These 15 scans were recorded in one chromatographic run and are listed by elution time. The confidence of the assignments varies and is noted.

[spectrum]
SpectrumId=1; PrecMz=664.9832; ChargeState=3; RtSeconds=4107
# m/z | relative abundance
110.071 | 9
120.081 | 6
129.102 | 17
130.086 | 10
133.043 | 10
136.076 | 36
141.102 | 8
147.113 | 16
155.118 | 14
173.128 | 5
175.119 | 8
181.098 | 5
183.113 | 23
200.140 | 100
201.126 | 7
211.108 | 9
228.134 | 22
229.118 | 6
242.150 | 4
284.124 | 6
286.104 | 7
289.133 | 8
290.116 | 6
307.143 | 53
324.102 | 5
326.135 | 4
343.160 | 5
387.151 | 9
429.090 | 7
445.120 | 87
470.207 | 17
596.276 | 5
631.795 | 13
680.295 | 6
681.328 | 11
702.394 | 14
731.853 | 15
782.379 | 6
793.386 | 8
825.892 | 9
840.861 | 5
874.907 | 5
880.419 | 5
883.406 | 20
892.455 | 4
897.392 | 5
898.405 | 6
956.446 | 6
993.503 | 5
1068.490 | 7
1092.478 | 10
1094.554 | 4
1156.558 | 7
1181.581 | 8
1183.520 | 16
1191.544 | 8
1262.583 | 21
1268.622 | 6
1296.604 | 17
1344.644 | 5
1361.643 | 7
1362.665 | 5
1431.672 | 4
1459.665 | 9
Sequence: NLDSTTVAVH[+57.0215]GEEIYC[+57.0215]K (0.65)
Interpreted peaks:
200.140,a2
307.143,y2
136.076,imm(Y)
228.134,b2
1262.583,y10
883.406,y15++
129.102,y1-H2O
470.207,y3
147.113,y1
731.853,y12++
631.795,y10++
681.328,y11++
133.043,imm(C(cam))
130.086,y1-NH3
1092.478,y8
110.071,imm(H)
825.892,y14++
211.108,b2-NH3
289.133,y2-H2O
1191.544,y9
1361.643,y11
782.379,y13++
229.118,internal LD
290.116,y2-NH3
898.405,y7
324.102,internal YC[+57.0215]
343.160,b3
596.276,y9++
326.135,b3-NH3

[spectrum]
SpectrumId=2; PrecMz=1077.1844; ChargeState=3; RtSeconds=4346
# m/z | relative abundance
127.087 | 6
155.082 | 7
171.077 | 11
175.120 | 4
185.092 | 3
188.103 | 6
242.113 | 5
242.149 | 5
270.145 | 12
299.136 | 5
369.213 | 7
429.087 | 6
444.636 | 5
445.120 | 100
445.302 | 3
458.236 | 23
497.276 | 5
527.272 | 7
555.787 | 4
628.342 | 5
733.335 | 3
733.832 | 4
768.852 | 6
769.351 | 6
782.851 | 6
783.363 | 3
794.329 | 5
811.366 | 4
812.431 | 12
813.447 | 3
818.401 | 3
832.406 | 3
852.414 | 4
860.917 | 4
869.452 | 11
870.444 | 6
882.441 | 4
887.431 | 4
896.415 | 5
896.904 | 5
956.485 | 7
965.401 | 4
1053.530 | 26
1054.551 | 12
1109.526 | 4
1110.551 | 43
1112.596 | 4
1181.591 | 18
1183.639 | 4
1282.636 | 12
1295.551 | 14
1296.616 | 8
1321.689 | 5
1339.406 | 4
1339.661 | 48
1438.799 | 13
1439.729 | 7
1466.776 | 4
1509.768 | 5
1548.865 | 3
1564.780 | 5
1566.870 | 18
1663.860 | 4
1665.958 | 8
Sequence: GPSGP[+15.9949]P[+15.9949]GP[+15.9949]DGNKGEP[+15.9949]GVVGAVGTAGPSGPSGLPGER (0.30)
Interpreted peaks:
1339.661,y15
1110.551,y12
1053.530,y11
458.236,y4
1181.591,y13
1295.551,b14
812.431,y8
1282.636,y14
270.145,internal P[+15.9949]GV
869.452,y9
171.077,internal GP[+15.9949]
527.272,y11++
155.082,b2
956.485,y10
369.213,internal P[+15.9949]GVV
127.087,a2
782.851,b17++
242.113,b3
1509.768,y17
497.276,internal P[+15.9949]GVVGA
628.342,y6
896.415,b20++
299.136,b4
852.414,y9-NH3
175.120,y1
555.787,y12++
185.092,internal PS

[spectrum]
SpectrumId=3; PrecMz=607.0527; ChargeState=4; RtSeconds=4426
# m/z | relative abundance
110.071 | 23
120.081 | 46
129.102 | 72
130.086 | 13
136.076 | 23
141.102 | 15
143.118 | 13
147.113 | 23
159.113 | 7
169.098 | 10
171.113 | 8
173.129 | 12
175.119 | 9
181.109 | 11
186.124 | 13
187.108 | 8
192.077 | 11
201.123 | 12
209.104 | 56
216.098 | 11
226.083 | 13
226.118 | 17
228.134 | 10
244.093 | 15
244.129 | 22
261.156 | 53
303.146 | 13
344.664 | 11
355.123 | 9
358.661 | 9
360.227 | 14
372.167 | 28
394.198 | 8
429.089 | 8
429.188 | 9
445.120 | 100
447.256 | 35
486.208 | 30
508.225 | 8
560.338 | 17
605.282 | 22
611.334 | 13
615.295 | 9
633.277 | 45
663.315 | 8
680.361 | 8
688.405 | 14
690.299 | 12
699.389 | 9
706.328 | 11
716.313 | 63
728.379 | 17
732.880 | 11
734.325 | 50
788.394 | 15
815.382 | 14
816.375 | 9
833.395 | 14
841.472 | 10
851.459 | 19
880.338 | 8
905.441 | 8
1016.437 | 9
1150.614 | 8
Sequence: AHYGGFTVQNEANK[+57.0215]YQISVNK (0.70)
Interpreted peaks:
129.102,y1-H2O
716.313,b7-H2O
209.104,b2
261.156,y2
734.325,b7
120.081,imm(F)
633.277,b6
447.256,y4
486.208,b5
372.167,b3
136.076,imm(Y)
147.113,y1
110.071,imm(H)
605.282,a6
244.129,y2-NH3
851.459,y7
560.338,y5
788.394,y13-NH3++
244.093,internal NE
360.227,y3
815.382,b8-H2O
688.405,y6
833.395,b8
226.083,internal NE-H2O
130.086,y1-NH3
611.334,y10++
173.129,internal TV-CO
201.123,internal TV
732.880,y12++
181.109,a2
216.098,internal NE-CO
706.328,a7
228.134,internal VQ
169.098,internal SV-H2O
358.661,b7-H2O++
429.188,b4
1150.614,y9
187.108,internal SV
159.113,internal SV-CO

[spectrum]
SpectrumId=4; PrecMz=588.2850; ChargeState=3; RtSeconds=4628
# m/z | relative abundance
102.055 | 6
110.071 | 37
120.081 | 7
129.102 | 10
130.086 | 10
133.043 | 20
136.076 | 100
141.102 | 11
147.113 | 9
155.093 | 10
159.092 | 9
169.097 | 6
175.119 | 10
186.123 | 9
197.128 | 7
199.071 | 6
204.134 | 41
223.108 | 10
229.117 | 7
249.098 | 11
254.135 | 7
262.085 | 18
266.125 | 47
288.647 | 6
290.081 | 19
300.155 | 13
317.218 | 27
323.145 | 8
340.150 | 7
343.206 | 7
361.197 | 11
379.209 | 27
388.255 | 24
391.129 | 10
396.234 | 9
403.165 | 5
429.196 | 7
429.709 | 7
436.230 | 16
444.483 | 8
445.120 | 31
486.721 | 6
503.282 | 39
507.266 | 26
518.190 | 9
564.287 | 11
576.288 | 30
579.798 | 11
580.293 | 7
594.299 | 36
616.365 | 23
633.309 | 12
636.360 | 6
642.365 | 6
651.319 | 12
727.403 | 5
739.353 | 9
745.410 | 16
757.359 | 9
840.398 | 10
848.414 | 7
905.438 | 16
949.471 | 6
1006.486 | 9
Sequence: unidentified

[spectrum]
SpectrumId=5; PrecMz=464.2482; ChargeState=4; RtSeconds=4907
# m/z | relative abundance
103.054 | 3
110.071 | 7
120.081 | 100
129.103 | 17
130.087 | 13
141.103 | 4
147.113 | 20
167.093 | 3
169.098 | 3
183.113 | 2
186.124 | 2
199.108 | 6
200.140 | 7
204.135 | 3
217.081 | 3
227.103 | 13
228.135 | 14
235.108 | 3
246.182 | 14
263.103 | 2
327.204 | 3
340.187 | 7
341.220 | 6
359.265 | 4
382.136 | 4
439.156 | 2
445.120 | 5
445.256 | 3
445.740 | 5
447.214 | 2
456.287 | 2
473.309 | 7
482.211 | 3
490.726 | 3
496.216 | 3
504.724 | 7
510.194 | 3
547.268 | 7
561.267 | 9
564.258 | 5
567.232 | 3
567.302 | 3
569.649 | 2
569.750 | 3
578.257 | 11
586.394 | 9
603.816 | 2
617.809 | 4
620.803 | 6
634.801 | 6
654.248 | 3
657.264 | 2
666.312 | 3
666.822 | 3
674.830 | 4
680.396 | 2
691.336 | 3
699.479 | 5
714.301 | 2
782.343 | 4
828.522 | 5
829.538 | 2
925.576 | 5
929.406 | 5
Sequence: FDEHQSK[+57.0215]PEILNLVK (0.60) or FDEH[+57.0215]QSKPEILNLVK (0.05)
The peaks do not settle the modification site.
Interpreted peaks under the best match:
120.081,imm(F)
147.113,y1
129.103,y1-H2O
228.135,internal LN
246.182,y2
227.103,internal PE
130.087,y1-NH3
578.257,b9++
586.394,y5
200.140,internal LN-CO
110.071,imm(H)
473.309,y4
340.187,internal PEI
341.220,internal ILN
199.108,internal PE-CO
634.801,b10++
925.576,y8
929.406,b7
699.479,y6
828.522,y7
382.136,internal DEH
359.265,y3
235.108,a2
569.750,b9-NH3++
510.194,internal DEHQ
691.336,b11++
327.204,internal NLV
657.264,b5
263.103,b2
680.396,internal PEILNL
456.287,y4-NH3
569.649,y14+++

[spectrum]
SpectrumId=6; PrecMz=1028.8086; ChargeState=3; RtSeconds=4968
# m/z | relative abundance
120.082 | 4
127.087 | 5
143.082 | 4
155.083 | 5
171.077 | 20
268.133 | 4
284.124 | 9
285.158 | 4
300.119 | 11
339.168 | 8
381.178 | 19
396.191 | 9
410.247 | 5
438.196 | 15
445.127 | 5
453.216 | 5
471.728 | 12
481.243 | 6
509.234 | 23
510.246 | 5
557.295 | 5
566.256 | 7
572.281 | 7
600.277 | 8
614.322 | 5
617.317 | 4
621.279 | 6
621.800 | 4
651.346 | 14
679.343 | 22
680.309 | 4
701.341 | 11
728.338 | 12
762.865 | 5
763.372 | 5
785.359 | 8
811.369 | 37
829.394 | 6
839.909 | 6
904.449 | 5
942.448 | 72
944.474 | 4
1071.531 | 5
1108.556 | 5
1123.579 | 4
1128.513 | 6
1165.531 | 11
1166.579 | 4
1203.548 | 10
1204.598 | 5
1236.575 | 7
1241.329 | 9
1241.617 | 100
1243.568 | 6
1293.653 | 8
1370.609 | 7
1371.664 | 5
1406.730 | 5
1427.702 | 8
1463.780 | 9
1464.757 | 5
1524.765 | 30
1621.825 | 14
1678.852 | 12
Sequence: GLP[+15.9949]GPP[+15.9949]GAP[+15.9949]GPQGFQGPPGEP[+15.9949]GEP[+15.9949]GASGPMGPR (0.35)
Interpreted peaks:
942.448,y10
811.369,y17++
509.234,internal P[+15.9949]GPP[+15.9949]GA
679.343,b8
381.178,internal P[+15.9949]GPP[+15.9949]
438.196,internal P[+15.9949]GPP[+15.9949]G
651.346,a8
471.728,y10++
300.119,internal GEP[+15.9949]
701.341,y7
1203.548,y25++
396.191,internal P[+15.9949]GPQ
284.124,internal PGE
600.277,internal P[+15.9949]GPQGF
339.168,internal PP[+15.9949]GA
1370.609,y14
829.394,y9
1128.513,y12
621.279,y13++
120.082,imm(F)

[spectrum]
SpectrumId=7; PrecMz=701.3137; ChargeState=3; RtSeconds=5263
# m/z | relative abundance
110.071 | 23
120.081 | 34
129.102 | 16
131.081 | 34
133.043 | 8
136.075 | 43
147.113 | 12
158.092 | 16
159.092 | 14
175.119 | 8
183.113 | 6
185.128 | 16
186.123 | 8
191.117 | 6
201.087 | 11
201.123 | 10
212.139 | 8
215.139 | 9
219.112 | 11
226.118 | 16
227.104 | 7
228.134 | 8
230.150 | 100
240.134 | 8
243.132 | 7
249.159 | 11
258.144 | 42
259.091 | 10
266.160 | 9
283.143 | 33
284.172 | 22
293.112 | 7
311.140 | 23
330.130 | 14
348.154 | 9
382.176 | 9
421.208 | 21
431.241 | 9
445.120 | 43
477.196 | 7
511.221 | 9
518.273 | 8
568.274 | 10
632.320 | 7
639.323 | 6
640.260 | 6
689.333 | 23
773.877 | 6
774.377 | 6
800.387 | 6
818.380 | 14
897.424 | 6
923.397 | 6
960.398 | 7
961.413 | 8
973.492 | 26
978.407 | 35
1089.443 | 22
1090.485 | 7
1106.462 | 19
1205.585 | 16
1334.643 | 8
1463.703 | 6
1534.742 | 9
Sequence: [+57.0215]-TVYFAEEVQC[+57.0215]EGNSFHK (0.70)
Interpreted peaks:
230.150,a2
136.075,imm(Y)
258.144,b2
978.407,y8
120.081,imm(F)
131.081,a1
283.143,internal YF-CO
311.140,internal YF
689.333,y6
110.071,imm(H)
1089.443,y9-NH3
284.172,y2
421.208,b3
1106.462,y9
129.102,y1-H2O
330.130,internal AEE
818.380,y7
147.113,y1
219.112,internal FA
201.087,internal AE
568.274,b4
259.091,internal EE
382.176,internal YFA
266.160,y2-H2O
431.241,y3
511.221,internal YFAE
348.154,internal FAE
240.134,b2-H2O
518.273,y4
133.043,imm(C(cam))
228.134,internal VQ
632.320,y5
960.398,y8-H2O
477.196,internal FAEE
191.117,internal FA-CO
639.323,b5

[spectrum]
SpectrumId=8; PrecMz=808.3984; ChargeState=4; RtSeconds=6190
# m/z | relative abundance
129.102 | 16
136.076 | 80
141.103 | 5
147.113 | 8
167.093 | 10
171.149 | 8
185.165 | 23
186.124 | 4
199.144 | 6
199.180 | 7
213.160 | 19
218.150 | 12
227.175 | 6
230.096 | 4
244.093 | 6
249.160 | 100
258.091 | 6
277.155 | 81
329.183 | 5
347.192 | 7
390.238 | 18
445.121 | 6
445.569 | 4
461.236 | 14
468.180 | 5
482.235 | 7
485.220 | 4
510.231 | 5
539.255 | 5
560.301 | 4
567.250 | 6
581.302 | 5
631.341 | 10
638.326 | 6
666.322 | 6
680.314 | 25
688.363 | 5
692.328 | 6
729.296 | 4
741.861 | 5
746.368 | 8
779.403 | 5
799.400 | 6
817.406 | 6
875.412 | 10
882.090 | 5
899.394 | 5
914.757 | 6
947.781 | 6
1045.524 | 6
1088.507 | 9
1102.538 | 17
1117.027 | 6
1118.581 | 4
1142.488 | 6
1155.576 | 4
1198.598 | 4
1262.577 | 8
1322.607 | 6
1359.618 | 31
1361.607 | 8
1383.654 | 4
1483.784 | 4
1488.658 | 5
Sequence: YLIVVTDGHPLEGYK[+57.0215]EPC[+57.0215]GGLEDAVNEAK (0.60) or YLIVVTDGH[+57.0215]PLEGYKEPC[+57.0215]GGLEDAVNEAK (0.10)
The peaks do not settle the modification site.
Interpreted peaks under the best match:
249.160,a2
277.155,b2
136.076,imm(Y)
1359.618,y13
680.314,y13++
185.165,internal IV-CO
213.160,internal IV
390.238,b3
1102.538,y11
129.102,y1-H2O
461.236,y4
218.150,y2
631.341,y6
875.412,y8
147.113,y1
1262.577,y12
171.149,internal VV-CO
746.368,y7
347.192,y3
199.180,internal LI-CO
227.175,internal LI
1117.027,y20++
258.091,internal PC[+57.0215]
914.757,y25+++
199.144,internal VV
947.781,y26+++
244.093,internal NE
1045.524,y10
1488.658,y14
329.183,y3-H2O
779.403,b14++
560.301,y5
230.096,internal PC[+57.0215]-CO
485.220,internal PC[+57.0215]GGL

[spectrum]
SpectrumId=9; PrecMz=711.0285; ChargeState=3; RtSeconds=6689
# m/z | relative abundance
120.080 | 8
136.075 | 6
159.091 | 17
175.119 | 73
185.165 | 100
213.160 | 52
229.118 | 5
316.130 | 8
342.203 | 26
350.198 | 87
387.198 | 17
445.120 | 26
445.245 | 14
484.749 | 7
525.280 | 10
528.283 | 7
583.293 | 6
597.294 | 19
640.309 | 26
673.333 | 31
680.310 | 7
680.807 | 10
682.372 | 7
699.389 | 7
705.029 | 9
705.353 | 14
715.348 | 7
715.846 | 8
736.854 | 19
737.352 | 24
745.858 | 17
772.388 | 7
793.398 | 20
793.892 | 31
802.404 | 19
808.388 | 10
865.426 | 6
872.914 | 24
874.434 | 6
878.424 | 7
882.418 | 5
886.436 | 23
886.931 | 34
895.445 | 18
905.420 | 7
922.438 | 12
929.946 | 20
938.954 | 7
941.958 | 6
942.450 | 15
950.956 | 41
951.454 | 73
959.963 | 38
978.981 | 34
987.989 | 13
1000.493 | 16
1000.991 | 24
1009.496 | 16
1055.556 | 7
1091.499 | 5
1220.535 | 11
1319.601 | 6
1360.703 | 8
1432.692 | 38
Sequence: LVEWIIVQC[+57.0215]GPDVGRPDR plus a sodium ion in place of a proton (+21.982 Da), site not determined (0.40)
Interpreted peaks:
185.165,a2
350.198,y6++
951.454,y16-NH3++
175.119,y1
213.160,b2
950.956,y16-H2O++
959.963,y16++
1432.692,b12
978.981,b17++
886.931,y15-NH3++
673.333,y17+++
793.892,y14-NH3++
640.309,y16+++
342.203,b3
1000.991,y17-NH3++
737.352,y13-NH3++
886.436,y15-H2O++
793.398,y14-H2O++
802.404,y14++
597.294,y15+++
736.854,y13-H2O++
895.445,y15++
745.858,y13++
387.198,y3
159.091,imm(W)
1009.496,y17++
1000.493,y17-H2O++
705.353,p-NH3+++
680.807,y12-NH3++
705.029,p-H2O+++
316.130,internal EW
680.310,y12-H2O++
699.389,y6
528.283,b4
583.293,y5-NH3
229.118,internal VE

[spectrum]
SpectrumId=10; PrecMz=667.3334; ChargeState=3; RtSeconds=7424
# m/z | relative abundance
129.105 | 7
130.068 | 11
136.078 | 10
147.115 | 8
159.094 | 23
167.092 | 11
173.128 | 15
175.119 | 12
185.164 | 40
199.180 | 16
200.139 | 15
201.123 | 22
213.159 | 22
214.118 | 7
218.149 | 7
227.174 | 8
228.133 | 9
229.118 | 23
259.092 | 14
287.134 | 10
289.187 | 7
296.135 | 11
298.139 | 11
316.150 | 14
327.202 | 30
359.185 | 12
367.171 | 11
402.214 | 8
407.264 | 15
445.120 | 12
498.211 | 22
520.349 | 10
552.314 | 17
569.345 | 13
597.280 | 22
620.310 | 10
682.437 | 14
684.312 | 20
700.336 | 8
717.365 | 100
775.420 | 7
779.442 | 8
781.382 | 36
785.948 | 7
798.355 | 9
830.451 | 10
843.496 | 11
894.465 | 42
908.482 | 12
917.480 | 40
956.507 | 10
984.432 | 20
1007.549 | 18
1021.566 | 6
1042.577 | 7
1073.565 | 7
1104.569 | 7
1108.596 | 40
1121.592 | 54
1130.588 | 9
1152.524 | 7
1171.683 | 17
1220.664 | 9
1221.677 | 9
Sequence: H[+57.0215]TAMVSWGGVSIPNSPFR (0.40) or [+57.0215]-HTAMVSWGGVSIPNSPFR (0.35)
The peaks do not settle the modification site.
Interpreted peaks under the best match:
717.365,y6
917.480,y8
159.094,imm(W)
597.280,b5
498.211,b4
684.312,b6
984.432,b9
359.185,y6++
175.119,y1
296.135,b2
167.092,a1
367.171,b3
620.310,y5
830.451,y7
1130.588,y11
402.214,y3-NH3
700.336,y6-NH3
214.118,internal GGV
1073.565,y10
1152.524,b11-H2O

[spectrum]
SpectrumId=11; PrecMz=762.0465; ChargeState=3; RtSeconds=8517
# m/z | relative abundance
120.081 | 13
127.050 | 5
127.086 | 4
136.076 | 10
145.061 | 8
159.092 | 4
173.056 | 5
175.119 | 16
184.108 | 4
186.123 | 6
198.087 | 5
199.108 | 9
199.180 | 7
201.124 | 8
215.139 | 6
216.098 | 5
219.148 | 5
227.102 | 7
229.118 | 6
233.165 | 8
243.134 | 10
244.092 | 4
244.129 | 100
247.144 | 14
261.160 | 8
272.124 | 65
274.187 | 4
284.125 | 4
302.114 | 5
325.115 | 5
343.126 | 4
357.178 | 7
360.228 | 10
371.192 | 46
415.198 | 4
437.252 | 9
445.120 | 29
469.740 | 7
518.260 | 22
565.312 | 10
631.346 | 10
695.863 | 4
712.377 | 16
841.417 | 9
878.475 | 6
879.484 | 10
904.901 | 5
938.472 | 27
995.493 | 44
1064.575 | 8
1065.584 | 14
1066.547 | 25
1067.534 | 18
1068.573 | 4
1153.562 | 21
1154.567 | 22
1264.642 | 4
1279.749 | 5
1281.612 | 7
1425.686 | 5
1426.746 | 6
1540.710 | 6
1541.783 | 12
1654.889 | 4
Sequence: [+57.0215]-DVVFLIDGSQSAGPEFQYVR (0.85)
Interpreted peaks:
244.129,a2
272.124,b2
371.192,b3
995.493,y8
938.472,y7
1066.547,y9
518.260,b4
1154.567,y10 iso1
1153.562,y10
712.377,y5
175.119,y1
247.144,internal VF
120.081,imm(F)
565.312,y4
136.076,imm(Y)
360.228,internal VFL
631.346,b5
199.108,internal PE-CO
841.417,y6
437.252,y3
233.165,internal FL-CO
145.061,a1
261.160,internal FL
201.124,internal ID-CO
1281.612,y11
227.102,internal PE
469.740,y7++
1540.710,y14
229.118,internal ID
216.098,internal SQ
198.087,internal SQ-H2O
219.148,internal VF-CO
173.056,b1
1425.686,y13
284.125,internal GPE
274.187,y2

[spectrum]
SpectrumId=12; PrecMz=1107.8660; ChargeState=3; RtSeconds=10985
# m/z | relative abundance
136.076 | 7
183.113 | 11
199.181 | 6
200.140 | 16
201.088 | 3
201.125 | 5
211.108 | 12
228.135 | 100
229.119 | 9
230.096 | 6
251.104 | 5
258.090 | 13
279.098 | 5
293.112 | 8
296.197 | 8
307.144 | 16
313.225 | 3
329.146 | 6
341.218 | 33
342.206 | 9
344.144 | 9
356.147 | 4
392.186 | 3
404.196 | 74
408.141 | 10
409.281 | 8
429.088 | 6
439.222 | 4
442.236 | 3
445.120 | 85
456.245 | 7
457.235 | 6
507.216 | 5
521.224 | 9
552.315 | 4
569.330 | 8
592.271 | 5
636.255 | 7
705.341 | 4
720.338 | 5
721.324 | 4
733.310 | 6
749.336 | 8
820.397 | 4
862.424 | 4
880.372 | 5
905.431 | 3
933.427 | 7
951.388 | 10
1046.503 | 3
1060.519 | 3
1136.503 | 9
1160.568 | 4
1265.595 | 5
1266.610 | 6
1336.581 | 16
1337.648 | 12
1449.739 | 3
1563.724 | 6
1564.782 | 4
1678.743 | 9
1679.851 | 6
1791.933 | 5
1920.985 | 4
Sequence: LNLLDLDYELAEQLDNIAEK[+57.0215]AC[+57.0215]C[+57.0215]GVPC[+57.0215]K (0.40)
Interpreted peaks:
228.135,b2
404.196,y3
341.218,b3
200.140,a2
307.144,y2
1336.581,y11
258.090,internal PC[+57.0215]
211.108,b2-NH3
408.141,internal DYE
951.388,y8
344.144,internal DLD
1678.743,y14
521.224,internal LDYE
229.119,internal LD
1136.503,y9
569.330,b5
293.112,internal YE
456.245,internal NLLD
136.076,imm(Y)
329.146,internal AEQ
230.096,internal PC[+57.0215]-CO
251.104,internal DY-CO
201.125,internal LD-CO
279.098,internal DY
313.225,a3
201.088,internal AE

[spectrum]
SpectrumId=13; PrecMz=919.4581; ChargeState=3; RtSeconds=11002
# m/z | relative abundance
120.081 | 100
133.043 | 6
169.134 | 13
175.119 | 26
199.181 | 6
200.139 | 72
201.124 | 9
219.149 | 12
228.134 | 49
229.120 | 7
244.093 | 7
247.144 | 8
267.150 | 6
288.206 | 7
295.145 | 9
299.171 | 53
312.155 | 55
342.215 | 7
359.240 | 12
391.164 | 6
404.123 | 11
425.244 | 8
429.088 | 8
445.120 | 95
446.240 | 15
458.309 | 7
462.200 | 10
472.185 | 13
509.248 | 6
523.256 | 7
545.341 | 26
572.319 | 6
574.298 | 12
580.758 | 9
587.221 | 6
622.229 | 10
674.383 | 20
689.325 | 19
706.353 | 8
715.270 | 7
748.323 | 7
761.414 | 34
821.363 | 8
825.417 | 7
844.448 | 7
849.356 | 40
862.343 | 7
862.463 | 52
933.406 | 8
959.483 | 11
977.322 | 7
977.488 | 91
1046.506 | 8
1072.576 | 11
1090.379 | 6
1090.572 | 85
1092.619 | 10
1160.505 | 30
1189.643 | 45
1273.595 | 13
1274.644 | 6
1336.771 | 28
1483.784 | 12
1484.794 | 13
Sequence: [+57.0215]-AVAFQDC[+57.0215]PVDLFFVLDTSESVALR (0.75)
Interpreted peaks:
120.081,imm(F)
977.488,y9
1090.572,y10
200.139,a2
312.155,internal PVD
299.171,b3
862.463,y8
228.134,b2
1189.643,y11
849.356,b7
761.414,y7
1160.505,b10
545.341,y5
175.119,y1
674.383,y6
689.325,b6
446.240,b4
1484.794,y13 iso1
472.185,internal DC[+57.0215]PV
1273.595,b11
359.240,y3
574.298,b5
219.149,internal FV-CO
1483.784,y13
959.483,y9-H2O
404.123,internal QDC[+57.0215]
462.200,internal AFQD
201.124,internal DL-CO
295.145,internal FF
247.144,internal FV
821.363,a7
229.120,internal DL
244.093,internal QD
844.448,y8-H2O
523.256,internal DLFF
458.309,y4
342.215,y3-NH3
288.206,y2
391.164,internal FQD
267.150,internal FF-CO
133.043,imm(C(cam))

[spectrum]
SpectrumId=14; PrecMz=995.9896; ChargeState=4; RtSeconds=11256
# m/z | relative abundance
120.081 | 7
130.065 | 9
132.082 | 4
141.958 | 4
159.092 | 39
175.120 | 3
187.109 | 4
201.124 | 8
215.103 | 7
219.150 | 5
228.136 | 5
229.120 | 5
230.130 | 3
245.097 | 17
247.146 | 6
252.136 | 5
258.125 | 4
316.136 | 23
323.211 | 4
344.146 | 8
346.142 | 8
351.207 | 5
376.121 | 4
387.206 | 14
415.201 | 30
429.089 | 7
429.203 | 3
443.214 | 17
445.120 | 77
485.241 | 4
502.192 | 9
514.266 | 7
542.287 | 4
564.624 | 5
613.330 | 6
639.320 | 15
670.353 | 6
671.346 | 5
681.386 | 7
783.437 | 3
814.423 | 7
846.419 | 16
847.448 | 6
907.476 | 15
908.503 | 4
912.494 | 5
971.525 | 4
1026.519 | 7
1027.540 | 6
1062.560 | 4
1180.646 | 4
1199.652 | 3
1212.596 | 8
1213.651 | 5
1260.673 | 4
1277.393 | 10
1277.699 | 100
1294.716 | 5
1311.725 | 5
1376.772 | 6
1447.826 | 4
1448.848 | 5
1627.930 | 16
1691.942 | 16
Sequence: VDLDVAGLENWVWAEDMVFVPM[+15.9949]AVPWSPEHQLQR as its M+1 isotope (0.70) or VDLDVAGLENWVWAEDMVFVP[+15.9949]MAVPWSPEHQLQR as its M+1 isotope (0.20)
The peaks do not settle the modification site.
Interpreted peaks under the best match:
159.092,imm(W)
415.201,internal VPM[+15.9949]A
316.136,internal PM[+15.9949]A
443.214,b4
846.419,y14++
907.476,y7
639.320,y10++
1212.596,b11
344.146,internal DLD
215.103,b2
1026.519,b10
120.081,imm(F)
814.423,y14-CH4SO++
681.386,y5
670.353,b7
613.330,b6
228.136,internal VAG
564.624,y14+++
542.287,b5
187.109,a2
376.121,internal EDM
783.437,b8
175.120,y1

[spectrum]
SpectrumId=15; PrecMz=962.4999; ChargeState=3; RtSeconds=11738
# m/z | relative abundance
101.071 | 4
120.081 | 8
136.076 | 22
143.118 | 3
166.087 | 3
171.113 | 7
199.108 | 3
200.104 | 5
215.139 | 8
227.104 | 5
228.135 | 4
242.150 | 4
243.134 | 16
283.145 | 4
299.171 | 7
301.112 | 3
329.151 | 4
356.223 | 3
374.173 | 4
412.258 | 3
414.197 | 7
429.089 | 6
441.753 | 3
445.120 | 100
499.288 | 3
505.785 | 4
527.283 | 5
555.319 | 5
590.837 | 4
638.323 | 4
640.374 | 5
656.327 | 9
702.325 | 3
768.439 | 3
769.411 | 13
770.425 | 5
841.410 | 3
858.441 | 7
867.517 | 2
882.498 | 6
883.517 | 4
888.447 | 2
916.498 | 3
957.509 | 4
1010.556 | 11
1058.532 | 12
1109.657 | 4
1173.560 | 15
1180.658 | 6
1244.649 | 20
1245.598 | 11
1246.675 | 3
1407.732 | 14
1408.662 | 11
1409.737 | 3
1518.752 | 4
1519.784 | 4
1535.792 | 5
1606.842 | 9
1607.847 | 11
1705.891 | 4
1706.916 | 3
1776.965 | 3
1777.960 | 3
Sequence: LEIGQDLIQVAVAQYADTVRPEFYF (0.99)
Interpreted peaks:
136.076,imm(Y)
243.134,b2
1173.560,y9
769.411,b7
1058.532,y8
1010.556,b9
656.327,b6
215.139,a2
120.081,imm(F)
414.197,internal IGQD
299.171,internal IGQ
882.498,b8
1180.658,b11
374.173,internal PEF
242.150,internal AVA
329.151,y2
101.071,imm(Q)
638.323,b6-H2O
166.087,y1
301.112,internal GQD
356.223,b3
412.258,internal IQVA

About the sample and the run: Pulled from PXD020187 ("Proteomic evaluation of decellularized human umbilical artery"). The sample was obtained from Homo sapiens. Tissue solubilised in urea/thiourea/CHAPS buffer, filter-aided reduction, alkylation and trypsin digestion; nanoLC C18 (50 cm) 240 min gradient on Orbitrap Elite, positive ESI, top-10 HCD, label-free. The sample: material: umbilical artery; treatment: native (not decellularized). The digesting enzyme was trypsin. Fragmentation mode: HCD.